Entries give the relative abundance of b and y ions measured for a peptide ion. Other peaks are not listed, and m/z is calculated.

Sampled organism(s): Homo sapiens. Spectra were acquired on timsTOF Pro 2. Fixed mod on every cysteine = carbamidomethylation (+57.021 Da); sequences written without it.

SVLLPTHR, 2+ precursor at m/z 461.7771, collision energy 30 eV
300.192	395	b3
413.226	830	y3
413.276	765	b4
510.278	999	y4
623.362	604	y5
736.446	677	y6
835.515	508	y7

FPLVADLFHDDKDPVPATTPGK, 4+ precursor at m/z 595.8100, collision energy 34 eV
245.128	568	b2
301.187	690	y3
336.190	676	y7++
457.281	410	b4
503.282	345	y5
574.320	560	y6
643.345	913	b6
671.372	999	y7
739.368	496	y14++
757.370	532	b13++
855.430	359	b15++
962.476	338	y18++
982.520	359	y10
1012.010	359	y19++
1155.583	367	b10

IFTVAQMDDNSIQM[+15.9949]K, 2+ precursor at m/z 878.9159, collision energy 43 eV
261.160	587	b2
362.207	745	b3
422.207	639	y3
461.276	841	b4
532.313	631	b5
535.291	999	y4
622.323	596	y5
660.372	421	b6
736.366	298	y6
851.393	368	y7
966.420	596	y8
1097.460	386	y9
1222.541	254	b11
1225.519	473	y10
1296.556	438	y11
1496.672	754	y13

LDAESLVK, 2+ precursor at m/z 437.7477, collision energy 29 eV
246.181	658	y2
429.198	563	b4
446.297	690	y4
516.230	500	b5
575.340	626	y5
629.314	357	b6
646.377	999	y6
761.404	706	y7